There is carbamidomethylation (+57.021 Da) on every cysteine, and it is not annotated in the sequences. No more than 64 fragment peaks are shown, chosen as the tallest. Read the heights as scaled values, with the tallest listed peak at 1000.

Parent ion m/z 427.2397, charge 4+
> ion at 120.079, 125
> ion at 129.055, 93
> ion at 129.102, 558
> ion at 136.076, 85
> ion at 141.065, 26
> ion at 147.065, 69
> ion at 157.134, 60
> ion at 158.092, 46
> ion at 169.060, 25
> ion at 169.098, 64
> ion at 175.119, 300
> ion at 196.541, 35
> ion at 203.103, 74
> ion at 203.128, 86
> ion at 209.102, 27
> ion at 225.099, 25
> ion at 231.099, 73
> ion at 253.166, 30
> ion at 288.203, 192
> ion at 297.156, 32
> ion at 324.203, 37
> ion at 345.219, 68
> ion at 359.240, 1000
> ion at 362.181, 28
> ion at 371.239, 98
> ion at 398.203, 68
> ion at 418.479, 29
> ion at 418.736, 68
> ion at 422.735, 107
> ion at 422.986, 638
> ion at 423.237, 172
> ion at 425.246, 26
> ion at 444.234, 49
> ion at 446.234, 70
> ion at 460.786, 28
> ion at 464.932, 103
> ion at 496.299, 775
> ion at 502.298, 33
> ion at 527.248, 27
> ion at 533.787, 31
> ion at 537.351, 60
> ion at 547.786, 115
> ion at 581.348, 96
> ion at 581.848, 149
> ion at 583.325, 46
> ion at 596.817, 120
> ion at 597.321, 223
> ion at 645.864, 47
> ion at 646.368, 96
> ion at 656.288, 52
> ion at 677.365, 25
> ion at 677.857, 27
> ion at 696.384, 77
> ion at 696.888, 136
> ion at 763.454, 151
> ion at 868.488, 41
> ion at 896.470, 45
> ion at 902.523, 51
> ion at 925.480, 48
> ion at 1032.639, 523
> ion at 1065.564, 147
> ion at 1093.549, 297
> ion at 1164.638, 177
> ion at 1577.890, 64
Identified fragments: 175.119 y1, 288.203 y2, 359.240 y3, 496.299 y4, 763.454 y7, 1032.639 y9, 581.348 y10++, 645.864 y11++, 696.384 y12++, 158.092 y1-NH3, 902.523 y8-NH3, 169.060 b2-H2O, 297.156 b3-H2O, 398.203 b4-H2O, 527.248 b5-H2O, 656.288 b6-H2O, 925.480 b8-H2O, 1093.549 b10-H2O, 596.817 b11-H2O++, 422.735 precursor-H2O++++, 422.986 precursor-NH3++++, 169.098 internal PA, 203.103 internal TE-CO, 209.102 internal HA, 231.099 internal TE, 423.237 precursor-NH3++++ isotope
Sequence: EGKTEEIRPAVHAIR
Est. probability: 99%
Monoisotopic mass: 1704.9271 Da | Protein: Phosphomevalonate kinase (SMACR_03756, A0A8S8ZFP9) | Protein positions: 336-350 | Residues whose order the peaks leave open: E1-K3, I7-R8, P9-V11

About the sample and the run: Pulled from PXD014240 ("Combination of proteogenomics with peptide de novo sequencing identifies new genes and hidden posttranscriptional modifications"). Species: Sordaria macrospora. Sample conditions: strain: R19027 (wild type); genotype: wild type; genome: PRJNA391581; material: mycelium; time: 7 days; medium: BMM liquid medium; method: trypsin digestion, pH 8. The peptides result from digestion with trypsin.